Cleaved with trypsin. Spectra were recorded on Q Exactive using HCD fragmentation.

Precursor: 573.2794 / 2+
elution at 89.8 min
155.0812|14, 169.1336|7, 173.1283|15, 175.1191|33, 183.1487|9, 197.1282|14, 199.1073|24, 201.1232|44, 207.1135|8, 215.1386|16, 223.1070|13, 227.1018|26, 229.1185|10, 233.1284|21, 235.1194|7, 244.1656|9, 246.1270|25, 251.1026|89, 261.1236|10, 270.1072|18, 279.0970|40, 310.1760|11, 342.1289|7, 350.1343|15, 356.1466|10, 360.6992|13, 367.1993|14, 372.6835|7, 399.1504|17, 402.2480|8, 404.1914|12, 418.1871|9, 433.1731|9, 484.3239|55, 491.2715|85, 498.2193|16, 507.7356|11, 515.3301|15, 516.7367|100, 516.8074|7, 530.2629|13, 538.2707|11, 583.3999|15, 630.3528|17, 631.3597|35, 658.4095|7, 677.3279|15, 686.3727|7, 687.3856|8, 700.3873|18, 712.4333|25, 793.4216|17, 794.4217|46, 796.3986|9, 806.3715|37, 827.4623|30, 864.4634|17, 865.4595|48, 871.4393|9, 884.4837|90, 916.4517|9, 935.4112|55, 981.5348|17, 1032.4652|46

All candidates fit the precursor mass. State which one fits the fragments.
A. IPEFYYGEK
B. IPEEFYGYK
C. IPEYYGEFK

B (IPEEFYGYK).

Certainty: very strong, 99%
Peak identities: y_2 = 310.1760 | y_3 = 367.1993 | y_4 = 530.2629 | y_5 = 677.3279 | y_6 = 806.3715 | y_7 = 935.4112 | y_8 = 1032.4652 | y_8^2+ = 516.7367 | y_8-18^2+ = 507.7356 | a_2 = 183.1487 | internal PEE = 356.1466